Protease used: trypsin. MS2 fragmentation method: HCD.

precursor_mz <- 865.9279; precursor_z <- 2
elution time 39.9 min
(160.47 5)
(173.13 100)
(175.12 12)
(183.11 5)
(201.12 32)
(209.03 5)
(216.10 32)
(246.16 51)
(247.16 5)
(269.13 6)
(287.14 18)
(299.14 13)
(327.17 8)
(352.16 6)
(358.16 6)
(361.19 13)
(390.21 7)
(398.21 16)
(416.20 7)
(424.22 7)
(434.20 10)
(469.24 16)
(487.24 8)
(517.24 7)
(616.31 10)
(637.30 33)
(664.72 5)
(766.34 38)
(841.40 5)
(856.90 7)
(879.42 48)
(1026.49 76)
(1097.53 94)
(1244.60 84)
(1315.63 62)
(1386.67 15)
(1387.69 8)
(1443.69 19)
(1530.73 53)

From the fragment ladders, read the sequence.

The precursor at m/z 865.9279 with charge 2+ has a neutral mass of 1729.841 Da.

y ions, from the C-terminus, starting at water plus a proton (19.018):
y1 175.12: +156.10 = R
y2 246.16: +71.04 = A
y3 361.19: +115.03 = D
y5 637.30: +276.11 = a gap, perhaps E + F
y6 766.34: +129.04 = E
y7 879.42: +113.08 = L/I
y8 1026.49: +147.07 = F
y9 1097.53: +71.04 = A
y10 1244.60: +147.07 = F
y11 1315.63: +71.03 = A
y12 1386.67: +71.04 = A
y13 1443.69: +57.02 = G
y14 1530.73: +87.04 = S
Taking the last y ion from MH+ leaves 200.12 = a gap, perhaps L/I + S, or T + V

b series from the N-terminal end, starting value H+ (1.007):
b2 201.12: +200.11 = a gap, perhaps L/I + S, or T + V
b? 487.24: +286.12 = a gap, not read here

These singly charged ions give only part of the sequence: [200.11]SGAAFAFLE[276.11]DAR. Mass does not tell L from I, so L stands for either.

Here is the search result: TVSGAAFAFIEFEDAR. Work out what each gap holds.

200.11: TV, 200.116 by calculation
276.11: FE, 276.111 by calculation
Its calculated mass is 1729.831 Da, and the precursor gives 1729.841.

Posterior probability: 99%
Fragment matches: 173.13 a2 | 175.12 y1 | 183.11 b2-H2O | 201.12 b2 | 216.10 int. SGA | 246.16 y2 | 287.14 int. SGAA | 327.17 b4-H2O | 361.19 y3 | 398.21 b5-H2O | 469.24 b6-H2O | 487.24 b6 | 616.31 b7-H2O | 637.30 y5 | 766.34 y6 | 856.90 prec-H2O^2 | 879.42 y7 | 1026.49 y8 | 1097.53 y9 | 1244.60 y10 | 1315.63 y11 | 1386.67 y12 | 1443.69 y13 | 1530.73 y14